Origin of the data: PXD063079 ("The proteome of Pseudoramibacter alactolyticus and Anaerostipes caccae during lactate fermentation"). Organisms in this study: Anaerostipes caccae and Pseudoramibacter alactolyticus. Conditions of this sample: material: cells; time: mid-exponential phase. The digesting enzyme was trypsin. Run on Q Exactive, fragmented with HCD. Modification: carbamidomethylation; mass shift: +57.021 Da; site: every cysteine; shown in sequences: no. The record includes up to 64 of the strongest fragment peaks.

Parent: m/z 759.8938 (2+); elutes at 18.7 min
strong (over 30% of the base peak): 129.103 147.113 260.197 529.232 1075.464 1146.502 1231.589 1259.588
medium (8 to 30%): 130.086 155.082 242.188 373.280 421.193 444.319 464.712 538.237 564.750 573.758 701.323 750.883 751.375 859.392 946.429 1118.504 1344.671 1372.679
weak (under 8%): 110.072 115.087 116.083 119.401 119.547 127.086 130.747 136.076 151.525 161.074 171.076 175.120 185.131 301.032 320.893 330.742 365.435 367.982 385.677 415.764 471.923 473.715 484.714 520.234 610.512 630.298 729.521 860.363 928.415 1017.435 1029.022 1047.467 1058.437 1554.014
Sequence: NREETASASEAILK
Conf.: secure, 99%
Other possibilities: none in contention
Mods: none
Formula: C62H107N19O25
Mass error: +3.0 ppm
Share of listed intensity explained: 82%
Bonds covered: 8 of 13
Annotated peaks: 1146.502: b11, 1259.588: b12, 260.197: y2, 147.113: y1, 129.103: y1-H2O, 529.232: b4, 1231.589: a12, 1075.464: b10, 1372.679: b13, 130.086: y1-NH3, 751.375: prec-NH3(2+), 573.758: b11(2+), 464.712: b9-H2O(2+), 538.237: b10(2+), 701.323: b6, 421.193: b8-H2O(2+), 242.188: y2-H2O, 859.392: b8, 373.280: y3, 444.319: y4, 946.429: b9, 564.750: b11-H2O(2+), 1118.504: a11, 1344.671: a13, 750.883: prec-H2O(2+), 630.298: b12(2+), 1047.467: a10, 928.415: b9-H2O, 473.715: b9(2+), 385.677: b7-H2O(2+), 1058.437: b10-NH3